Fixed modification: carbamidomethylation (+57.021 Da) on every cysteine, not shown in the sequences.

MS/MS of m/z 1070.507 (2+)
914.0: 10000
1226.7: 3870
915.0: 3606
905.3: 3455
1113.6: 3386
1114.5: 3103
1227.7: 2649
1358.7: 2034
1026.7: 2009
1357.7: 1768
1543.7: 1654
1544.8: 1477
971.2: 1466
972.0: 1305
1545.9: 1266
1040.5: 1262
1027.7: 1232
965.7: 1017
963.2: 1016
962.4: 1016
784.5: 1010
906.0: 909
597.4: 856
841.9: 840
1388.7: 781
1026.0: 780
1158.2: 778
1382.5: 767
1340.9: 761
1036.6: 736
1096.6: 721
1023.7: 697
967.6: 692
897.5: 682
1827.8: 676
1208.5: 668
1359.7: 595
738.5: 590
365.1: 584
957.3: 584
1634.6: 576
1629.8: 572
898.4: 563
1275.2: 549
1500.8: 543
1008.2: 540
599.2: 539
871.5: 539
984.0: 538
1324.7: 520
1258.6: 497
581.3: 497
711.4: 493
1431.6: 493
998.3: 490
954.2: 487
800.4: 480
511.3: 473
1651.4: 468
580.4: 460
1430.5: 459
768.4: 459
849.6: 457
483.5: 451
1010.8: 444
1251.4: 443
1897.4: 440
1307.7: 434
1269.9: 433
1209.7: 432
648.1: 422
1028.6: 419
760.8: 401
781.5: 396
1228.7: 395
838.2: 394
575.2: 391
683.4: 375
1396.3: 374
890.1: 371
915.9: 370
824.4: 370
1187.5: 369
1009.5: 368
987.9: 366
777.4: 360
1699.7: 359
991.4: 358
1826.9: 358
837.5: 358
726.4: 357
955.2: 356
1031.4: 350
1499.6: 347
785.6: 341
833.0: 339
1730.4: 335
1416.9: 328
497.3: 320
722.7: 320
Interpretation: AQNPGEWMLSCQNLNHLK
Est. probability: 0.99
Competing matches: nothing close
Theoretical neutral mass: 2138.9990 Da | Matched intensity: 42% | Bond coverage: 9 of 17 | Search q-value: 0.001 | Source protein: Ceruloplasmin (CP, P00450) | Position in protein: 328-345 | Precursor neutral mass: 2138.999 Da | Termini: one end was not made by the enzyme | Order not fixed by the main ion series: A1-Q2, P4-E6, C11-Q12, N13-L14, N15-K18
Assignments: y4 at 511.3 | y6 at 738.5 | y8 at 1026.7 | y9 at 1113.6 | y10 at 1226.7 | y11 at 1357.7 | y12 at 1543.7 | y15 at 1826.9 | y15^2 at 914.0 | y16^2 at 971.2 | b6 at 597.4 | b14 at 1629.8 | y7-NH3 at 849.6 | y15-H2O^2 at 905.3 | b6-NH3 at 580.4 | b8-NH3 at 897.5 | b13-NH3 at 1499.6 | y8 M+1 at 1027.7 | y10 M+1 at 1227.7 | y12 M+1 at 1544.8

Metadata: The biological material was derived from Homo sapiens. Experimental condition: material: blood plasma, immunodepleted of 14 abundant proteins. The digestion used trypsin. For these measurements the instrument was LTQ Orbitrap Elite and fragmentation was done by CID. Fragments were measured at unit resolution, so match them within 0.5 m/z.